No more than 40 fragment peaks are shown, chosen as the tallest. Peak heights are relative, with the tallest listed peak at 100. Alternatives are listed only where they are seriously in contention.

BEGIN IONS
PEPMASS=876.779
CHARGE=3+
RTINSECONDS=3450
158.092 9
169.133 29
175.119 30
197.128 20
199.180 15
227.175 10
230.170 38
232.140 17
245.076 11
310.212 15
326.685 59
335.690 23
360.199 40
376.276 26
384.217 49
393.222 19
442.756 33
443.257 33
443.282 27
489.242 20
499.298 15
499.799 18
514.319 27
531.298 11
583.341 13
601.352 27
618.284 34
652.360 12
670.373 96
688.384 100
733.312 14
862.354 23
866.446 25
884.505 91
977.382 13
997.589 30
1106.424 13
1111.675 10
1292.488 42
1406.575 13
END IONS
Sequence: [TMT6plex]-AAAASSPVLLLLGEEDEDEEGAGR (prob. 0.99)
Theoretical neutral mass: 2627.3129 Da; Matched intensity: 70%; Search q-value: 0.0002; Protein match: Zinc finger protein 704 (Zfp704, A0ABK0M3C0); Protein positions: 61-84; Observed mass: 2627.315 Da; Stretches of unproven order: A1-A3, P7-V8, G13-E14, G21-A22
Fragment matches:
b6	688.38
b6-18	670.37
b8	884.51
y12	1292.49
y4	360.20
intact tag	230.17
y6	618.28
b9	997.59
y1	175.12
PV-28 internal	169.13
b4	514.32
b5	601.35
b3	443.28
y8	862.35
y5	489.24
PV internal	197.13
y2	232.14
PVL internal	310.21
LL-28 internal	199.18
y7	733.31
b5-18	583.34
y10	1106.42
y9	977.38
ED internal	245.08
LL internal	227.18
y1-17	158.09

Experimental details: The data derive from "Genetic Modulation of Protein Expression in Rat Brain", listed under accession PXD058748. Species of origin: Rattus norvegicus. The sample: material: whole brain. Proteolytic enzyme: trypsin. MS2 spectra: HCD, acquired on Orbitrap Fusion.